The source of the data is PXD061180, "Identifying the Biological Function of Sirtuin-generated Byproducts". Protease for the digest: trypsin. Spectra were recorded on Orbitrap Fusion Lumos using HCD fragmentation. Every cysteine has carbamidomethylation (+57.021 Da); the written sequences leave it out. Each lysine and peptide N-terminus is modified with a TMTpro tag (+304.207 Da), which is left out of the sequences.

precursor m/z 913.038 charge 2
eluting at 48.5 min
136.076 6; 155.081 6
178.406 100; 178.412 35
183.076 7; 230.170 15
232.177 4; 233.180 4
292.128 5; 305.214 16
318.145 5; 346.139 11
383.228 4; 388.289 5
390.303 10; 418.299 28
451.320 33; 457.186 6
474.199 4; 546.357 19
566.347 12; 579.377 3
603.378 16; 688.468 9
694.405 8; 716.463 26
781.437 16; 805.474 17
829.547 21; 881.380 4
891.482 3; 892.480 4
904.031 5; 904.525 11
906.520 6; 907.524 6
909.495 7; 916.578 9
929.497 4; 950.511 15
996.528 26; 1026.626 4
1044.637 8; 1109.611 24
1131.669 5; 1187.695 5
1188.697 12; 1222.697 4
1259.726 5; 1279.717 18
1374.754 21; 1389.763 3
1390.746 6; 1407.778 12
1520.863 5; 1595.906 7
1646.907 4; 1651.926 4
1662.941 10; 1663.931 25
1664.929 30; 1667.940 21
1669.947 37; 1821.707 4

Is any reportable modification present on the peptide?
The answer is no.

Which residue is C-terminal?
Lysine, i.e. K.

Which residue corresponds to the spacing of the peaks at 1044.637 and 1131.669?
With a residue mass of 87.032, serine (S) matches the gap of 87.032.

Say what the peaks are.
cleaved tag 305.214, a1 390.303, b1 418.299, y1 451.320, b2 546.357, y2 566.347, b3 603.378, a4 688.468, y3 694.405, b4 716.463, y4 781.437, b5 829.547, y5-H2O 891.482, p-H2O++ 904.031, p-NH3++ 904.525, y5 909.495, b6 916.578, y6 996.528, b7-H2O 1026.626, b7 1044.637, y7 1109.611, b8 1131.669, y8 1222.697, b9 1259.726, y9 1279.717, b10 1374.754, y10-H2O 1389.763, y10-NH3 1390.746, y10 1407.778

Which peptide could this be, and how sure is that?
1) LQGILSQSQDK 99%

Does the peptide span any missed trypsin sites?
No missed sites.

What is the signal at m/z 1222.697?
m/z 1222.697: y8, the last 8 residues (ILSQSQDK), charge 1+.

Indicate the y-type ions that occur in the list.
y1, y2, y3, y4, y5, y6, y7, y8, y9 and y10.